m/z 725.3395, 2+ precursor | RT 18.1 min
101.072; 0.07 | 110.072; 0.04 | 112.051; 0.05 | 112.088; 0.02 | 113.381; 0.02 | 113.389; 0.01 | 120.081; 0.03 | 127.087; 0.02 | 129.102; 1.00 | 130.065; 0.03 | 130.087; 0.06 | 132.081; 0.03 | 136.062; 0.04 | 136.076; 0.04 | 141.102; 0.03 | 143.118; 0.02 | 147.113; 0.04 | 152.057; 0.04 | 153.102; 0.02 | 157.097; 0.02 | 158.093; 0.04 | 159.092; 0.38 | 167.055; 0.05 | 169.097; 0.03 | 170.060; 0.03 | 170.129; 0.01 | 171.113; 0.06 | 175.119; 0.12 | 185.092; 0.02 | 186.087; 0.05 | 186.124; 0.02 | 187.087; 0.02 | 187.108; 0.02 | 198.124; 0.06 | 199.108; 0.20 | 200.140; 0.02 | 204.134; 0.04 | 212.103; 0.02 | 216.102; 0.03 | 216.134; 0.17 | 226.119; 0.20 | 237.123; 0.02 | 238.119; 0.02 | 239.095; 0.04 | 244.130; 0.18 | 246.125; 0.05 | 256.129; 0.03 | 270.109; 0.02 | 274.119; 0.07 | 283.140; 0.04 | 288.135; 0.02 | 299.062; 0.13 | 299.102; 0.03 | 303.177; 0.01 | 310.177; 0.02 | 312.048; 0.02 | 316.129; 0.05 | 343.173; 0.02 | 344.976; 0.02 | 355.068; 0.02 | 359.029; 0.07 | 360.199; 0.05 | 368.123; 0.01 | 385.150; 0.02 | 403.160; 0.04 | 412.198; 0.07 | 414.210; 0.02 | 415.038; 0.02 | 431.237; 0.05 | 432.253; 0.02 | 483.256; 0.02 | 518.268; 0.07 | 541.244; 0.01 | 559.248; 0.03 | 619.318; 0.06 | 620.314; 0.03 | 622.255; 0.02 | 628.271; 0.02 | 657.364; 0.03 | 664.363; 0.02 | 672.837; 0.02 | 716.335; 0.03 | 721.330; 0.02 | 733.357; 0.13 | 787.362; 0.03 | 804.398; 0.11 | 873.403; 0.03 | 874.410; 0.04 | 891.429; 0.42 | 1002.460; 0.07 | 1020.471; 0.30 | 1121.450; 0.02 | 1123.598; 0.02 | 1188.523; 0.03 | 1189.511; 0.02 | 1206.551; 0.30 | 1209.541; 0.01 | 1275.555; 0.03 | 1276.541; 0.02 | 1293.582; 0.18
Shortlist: {"[+57.0215]-VSWESANTSAGQR": "probable"}
Modified residues: carbamidomethylation on the N-terminus
Molecular formula: C59H92N20O23
Calculated mass: 1448.6644 Da
Matched intensity: 70%
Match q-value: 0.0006
From protein: Uncharacterized protein (A1356_11930, A0A291IQF7)
Location: 573-585
Order not shown by the fragments: none
Annotation:
mz,ion
101.072,Q immonium
112.088,R-NH3 immonium
129.102,a1
157.097,b1
158.093,y1-NH3
159.092,W immonium
175.119,y1
186.087,int(AN)
216.134,a2
226.119,b2-H2O
244.130,b2
246.125,int(SW-CO)
274.119,int(SW)
288.135,int(WE-CO)
303.177,y2
316.129,int(WE)
343.173,y3-NH3
360.199,y3
385.150,int(SWE-H2O)
403.160,int(SWE)
412.198,b3-H2O
414.210,y4-NH3
431.237,y4
518.268,y5
541.244,b4-H2O
559.248,b4
619.318,y6
628.271,b5-H2O
716.335,precursor-H2O++
733.357,y7
787.362,y8-NH3
804.398,y8
874.410,y9-NH3
891.429,y9
1002.460,y10-H2O
1020.471,y10
1206.551,y11
1275.555,b12
1293.582,y12

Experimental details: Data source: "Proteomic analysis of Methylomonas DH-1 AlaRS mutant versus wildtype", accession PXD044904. Origin (species): Methylomonas sp. The sample: strain: DH-1; material: cells; medium: nitrate mineral salts medium with 20% methane. The proteins had been digested by trypsin. Instrument used: Q Exactive Plus. Fragmentation used: HCD.